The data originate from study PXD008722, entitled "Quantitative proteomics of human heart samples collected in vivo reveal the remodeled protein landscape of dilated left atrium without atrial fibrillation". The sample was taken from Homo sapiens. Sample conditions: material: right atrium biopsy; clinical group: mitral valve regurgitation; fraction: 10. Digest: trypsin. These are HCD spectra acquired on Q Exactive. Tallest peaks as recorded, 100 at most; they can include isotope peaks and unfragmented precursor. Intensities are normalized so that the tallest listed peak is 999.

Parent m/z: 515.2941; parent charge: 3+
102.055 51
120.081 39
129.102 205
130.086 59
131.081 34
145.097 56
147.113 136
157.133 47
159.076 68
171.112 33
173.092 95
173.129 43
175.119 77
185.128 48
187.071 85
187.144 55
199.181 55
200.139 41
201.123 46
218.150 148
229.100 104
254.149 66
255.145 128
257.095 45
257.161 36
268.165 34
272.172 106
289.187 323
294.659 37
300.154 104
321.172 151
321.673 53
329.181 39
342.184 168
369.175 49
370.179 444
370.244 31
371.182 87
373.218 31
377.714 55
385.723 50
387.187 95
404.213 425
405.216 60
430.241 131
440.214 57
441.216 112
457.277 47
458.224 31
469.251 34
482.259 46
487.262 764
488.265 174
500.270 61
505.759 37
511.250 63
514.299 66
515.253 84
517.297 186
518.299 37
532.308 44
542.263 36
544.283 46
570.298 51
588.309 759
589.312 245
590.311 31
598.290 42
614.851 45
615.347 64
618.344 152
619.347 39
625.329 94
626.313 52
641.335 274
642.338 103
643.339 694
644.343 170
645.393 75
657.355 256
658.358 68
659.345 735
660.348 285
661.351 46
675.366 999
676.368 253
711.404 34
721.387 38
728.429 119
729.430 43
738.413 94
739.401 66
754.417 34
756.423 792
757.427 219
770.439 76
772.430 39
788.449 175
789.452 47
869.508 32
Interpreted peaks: [(147.113, "y1 +K"), (218.150, "y2 +A"), (289.187, "y3 +A"), (145.097, "y3²⁺"), (404.213, "y4 +N[+0.9840]"), (517.297, "y5 +L"), (618.344, "y6 +T"), (675.366, "y7 +G"), (788.449, "y8 +I"), (257.161, "b2 +KQ"), (457.277, "b4 +SL"), (643.339, "b6 +GE"), (756.423, "b7 +L"), (869.508, "b8 +I"), (129.102, "y1-H2O"), (130.086, "y1-NH3"), (200.139, "y2-H2O"), (201.123, "y2-NH3"), (387.187, "y4-NH3"), (500.270, "y5-NH3"), (657.355, "y7-H2O"), (329.181, "y7-H2O²⁺"), (770.439, "y8-H2O"), (385.723, "y8-H2O²⁺"), (120.081, "b2-H2O²⁺"), (625.329, "b6-H2O"), (626.313, "b6-NH3"), (738.413, "b7-H2O"), (739.401, "b7-NH3"), (615.347, "a6"), (728.429, "a7"), (131.081, "internal GT-CO"), (159.076, "internal GT"), (171.112, "internal LG"), (187.071, "internal GE"), (300.154, "internal LGE"), (102.055, "immonium E"), (405.216, "y4+i"), (518.299, "y5+i"), (619.347, "y6+i"), (644.343, "b6+i"), (658.358, "y7-H2O+i"), (676.368, "y7+i"), (729.430, "a7+i"), (757.427, "b7+i"), (789.452, "y8+i")]
Best candidate: KQSLGELIGTLN[+0.9840]AAK
Match confidence: 99%
Not ruled out: none in contention
Mods: deamidation on N12; Formula: C67H118N18O23; Monoisotopic mass: 1542.8617 Da; Error: -0.8 ppm; Explained intensity: 51%; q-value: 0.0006; From protein: Triosephosphate isomerase (TPI1, P60174); Protein positions: 19-33